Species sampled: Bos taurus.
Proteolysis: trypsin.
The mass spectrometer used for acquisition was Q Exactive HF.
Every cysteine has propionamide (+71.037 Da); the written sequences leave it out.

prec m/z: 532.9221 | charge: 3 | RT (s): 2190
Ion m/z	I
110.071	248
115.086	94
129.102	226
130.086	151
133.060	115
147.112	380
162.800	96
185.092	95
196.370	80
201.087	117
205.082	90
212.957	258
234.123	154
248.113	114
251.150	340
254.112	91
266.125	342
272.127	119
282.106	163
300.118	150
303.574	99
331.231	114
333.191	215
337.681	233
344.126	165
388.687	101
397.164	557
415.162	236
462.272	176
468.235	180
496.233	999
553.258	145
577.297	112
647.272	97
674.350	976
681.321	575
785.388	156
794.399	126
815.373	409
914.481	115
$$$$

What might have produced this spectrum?
AGHMVPSDQPDMALK, near certain, 99%

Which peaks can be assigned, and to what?
110.071  imm(H)
129.102  y1-H2O
130.086  y1-NH3
147.112  y1
185.092  internal PS
248.113  b3-H2O
266.125  b3
282.106  internal PSD-H2O
300.118  internal PSD
331.231  y3
337.681  y6++
344.126  internal PDM
397.164  b4
415.162  internal PDMA
462.272  y4
468.235  a5
496.233  b5
577.297  y5
674.350  y6
785.388  y7-NH3

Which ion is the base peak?
The peak at m/z 496.233 is b5: the first 5 residues (AGHMV), charge 1+.